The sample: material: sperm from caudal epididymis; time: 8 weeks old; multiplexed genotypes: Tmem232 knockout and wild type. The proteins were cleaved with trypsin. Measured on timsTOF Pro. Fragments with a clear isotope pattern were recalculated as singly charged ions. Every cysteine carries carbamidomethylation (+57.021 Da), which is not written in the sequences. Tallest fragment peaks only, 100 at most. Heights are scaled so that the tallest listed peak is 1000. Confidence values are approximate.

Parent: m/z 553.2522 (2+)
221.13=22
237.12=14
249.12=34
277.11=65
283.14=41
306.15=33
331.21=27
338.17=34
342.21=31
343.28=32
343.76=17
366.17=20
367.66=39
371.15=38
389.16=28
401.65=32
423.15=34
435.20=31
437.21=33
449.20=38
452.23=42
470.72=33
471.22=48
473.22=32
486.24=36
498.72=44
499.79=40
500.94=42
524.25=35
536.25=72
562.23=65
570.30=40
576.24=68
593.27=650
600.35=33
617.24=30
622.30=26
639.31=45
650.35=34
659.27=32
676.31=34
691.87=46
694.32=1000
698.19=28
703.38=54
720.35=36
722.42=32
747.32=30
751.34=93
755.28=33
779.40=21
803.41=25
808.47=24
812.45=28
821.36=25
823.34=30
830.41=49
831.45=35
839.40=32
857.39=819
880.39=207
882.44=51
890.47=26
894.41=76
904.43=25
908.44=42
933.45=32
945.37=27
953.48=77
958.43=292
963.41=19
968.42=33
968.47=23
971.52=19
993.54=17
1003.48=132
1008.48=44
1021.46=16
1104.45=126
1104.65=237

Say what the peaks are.
mz,ion
221.13,a2+
249.12,b2+
306.15,y2+
366.17,TYT internal
435.20,y3+
470.72,y8-H2O++
536.25,y4+
576.24,y5-NH3+
593.27,y5+
676.31,y6-H2O+
694.32,y6+
857.39,y7+
958.43,y8+

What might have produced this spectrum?
FTYTGTEMR (very high, 99%)

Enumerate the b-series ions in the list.
b2.